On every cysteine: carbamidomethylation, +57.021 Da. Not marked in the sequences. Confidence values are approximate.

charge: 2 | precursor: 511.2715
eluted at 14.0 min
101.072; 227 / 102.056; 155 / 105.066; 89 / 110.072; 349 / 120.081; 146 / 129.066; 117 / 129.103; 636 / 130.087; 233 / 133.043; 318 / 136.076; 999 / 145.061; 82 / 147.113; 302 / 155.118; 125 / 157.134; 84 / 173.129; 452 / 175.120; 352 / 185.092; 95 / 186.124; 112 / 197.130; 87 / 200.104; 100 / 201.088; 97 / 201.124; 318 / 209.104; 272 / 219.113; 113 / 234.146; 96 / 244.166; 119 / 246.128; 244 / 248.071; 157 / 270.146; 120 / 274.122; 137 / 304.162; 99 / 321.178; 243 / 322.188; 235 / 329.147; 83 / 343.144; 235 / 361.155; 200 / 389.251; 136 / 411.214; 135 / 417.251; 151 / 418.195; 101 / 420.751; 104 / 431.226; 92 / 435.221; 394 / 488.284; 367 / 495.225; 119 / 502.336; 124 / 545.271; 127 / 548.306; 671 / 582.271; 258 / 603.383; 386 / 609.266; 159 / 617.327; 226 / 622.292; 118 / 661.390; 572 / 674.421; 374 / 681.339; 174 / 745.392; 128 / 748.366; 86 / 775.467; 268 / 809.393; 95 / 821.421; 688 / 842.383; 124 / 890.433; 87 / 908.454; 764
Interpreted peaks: 147.113 y1 | 234.146 y2 | 321.178 y3 | 435.221 y4 | 548.306 y5 | 661.390 y6 | 821.421 y7 | 411.214 y7 2+ | 908.454 y8 | 201.124 b2 | 361.155 b3 | 129.103 y1-H2O | 130.087 y1-NH3 | 418.195 y4-NH3 | 343.144 b3-H2O | 173.129 a2 | 246.128 int(CL-CO) | 248.071 int(SC) | 274.122 int(CL) | 133.043 imm. C(cam)
Leading candidate: LSCLLNSSK
Probability: 0.99
Elemental formula: C42H76N12O15S
Calculated monoisotopic mass: 1020.5274 Da
Precursor error: +1.0 ppm
Protein: Importin subunit alpha (PF3D7_0812400, Q8IAW0)
Location: 350-358
Measured neutral mass: 1020.528 Da

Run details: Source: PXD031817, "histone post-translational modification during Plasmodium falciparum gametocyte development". Sample organism: Plasmodium falciparum 3D7. Sample conditions: strain: 3D7; material: gametocytes; extract: acid-extracted histones, in-gel digest. The protein sample was treated with trypsin for digestion. Mass spectrometer: Q Exactive Plus.